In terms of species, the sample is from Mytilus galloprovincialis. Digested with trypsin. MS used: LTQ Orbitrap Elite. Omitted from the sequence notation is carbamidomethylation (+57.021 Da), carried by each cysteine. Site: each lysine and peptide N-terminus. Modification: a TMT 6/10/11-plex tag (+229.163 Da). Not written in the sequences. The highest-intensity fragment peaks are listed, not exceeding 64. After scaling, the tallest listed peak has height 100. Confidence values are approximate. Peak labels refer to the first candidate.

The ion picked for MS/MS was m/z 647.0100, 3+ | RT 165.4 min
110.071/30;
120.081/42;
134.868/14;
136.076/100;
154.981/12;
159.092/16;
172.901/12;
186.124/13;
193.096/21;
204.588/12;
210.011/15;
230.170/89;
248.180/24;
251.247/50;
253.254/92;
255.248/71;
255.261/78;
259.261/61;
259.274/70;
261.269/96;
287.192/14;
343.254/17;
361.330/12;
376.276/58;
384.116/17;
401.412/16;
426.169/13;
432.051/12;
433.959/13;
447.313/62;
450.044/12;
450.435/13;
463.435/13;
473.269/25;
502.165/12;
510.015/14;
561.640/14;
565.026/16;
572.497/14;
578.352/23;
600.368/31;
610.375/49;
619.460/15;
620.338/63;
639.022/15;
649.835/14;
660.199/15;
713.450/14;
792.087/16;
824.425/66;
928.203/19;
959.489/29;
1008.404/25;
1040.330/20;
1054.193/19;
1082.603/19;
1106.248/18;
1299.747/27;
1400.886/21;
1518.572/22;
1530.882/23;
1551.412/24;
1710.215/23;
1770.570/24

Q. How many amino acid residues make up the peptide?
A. Its length is 12 residues.

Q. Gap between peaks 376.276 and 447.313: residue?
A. A difference of 71.037 is observed; it matches alanine (A), residue mass 71.037.

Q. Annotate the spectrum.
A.
y1	376.276
y2	447.313
y3	610.375
b1	287.192
b2	473.269
b3	620.338
b5	824.425
Imm-F	120.081
Imm-Y	136.076
Imm-W	159.092
whole tag	230.170

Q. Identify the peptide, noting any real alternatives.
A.
* GWFFGYENVYAK [0.99]

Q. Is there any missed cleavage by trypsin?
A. None were missed.

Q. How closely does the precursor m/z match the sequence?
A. Error in ppm: 0.0 (calculated m/z 647.0100).

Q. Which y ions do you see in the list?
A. y1, y2 and y3.